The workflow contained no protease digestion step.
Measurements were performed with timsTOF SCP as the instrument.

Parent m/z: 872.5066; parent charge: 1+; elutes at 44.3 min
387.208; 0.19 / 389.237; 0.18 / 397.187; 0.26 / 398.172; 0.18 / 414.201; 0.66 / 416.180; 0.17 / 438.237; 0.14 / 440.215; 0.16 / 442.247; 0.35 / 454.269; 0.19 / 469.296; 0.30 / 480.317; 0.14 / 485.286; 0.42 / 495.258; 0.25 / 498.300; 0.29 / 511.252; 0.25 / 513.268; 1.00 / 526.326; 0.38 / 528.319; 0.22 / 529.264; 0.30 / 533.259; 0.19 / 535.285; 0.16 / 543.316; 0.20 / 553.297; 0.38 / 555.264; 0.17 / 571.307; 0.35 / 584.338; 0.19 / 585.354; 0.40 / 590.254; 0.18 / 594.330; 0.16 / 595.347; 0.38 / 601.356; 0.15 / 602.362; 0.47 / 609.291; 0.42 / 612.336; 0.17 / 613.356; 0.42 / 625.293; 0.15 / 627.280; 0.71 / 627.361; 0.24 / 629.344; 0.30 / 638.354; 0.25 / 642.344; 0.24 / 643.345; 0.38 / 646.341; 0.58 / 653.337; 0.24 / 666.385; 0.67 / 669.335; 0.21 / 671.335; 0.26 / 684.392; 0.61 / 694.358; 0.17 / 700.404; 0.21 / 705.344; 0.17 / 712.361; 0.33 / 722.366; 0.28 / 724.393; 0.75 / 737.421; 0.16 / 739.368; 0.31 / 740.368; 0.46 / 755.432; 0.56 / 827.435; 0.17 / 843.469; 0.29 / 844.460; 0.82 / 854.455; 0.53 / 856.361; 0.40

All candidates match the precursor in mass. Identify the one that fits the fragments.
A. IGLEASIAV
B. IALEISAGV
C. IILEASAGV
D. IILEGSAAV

Answer: D (IILEGSAAV).

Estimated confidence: 0.99
Labelled peaks: 469.296 [b4]; 526.326 [b5]; 533.259 [y6]; 585.354 [a6]; 595.347 [b6-H2O]; 613.356 [b6]; 646.341 [y7]; 666.385 [b7-H2O]; 684.392 [b7]; 737.421 [b8-H2O]; 755.432 [b8]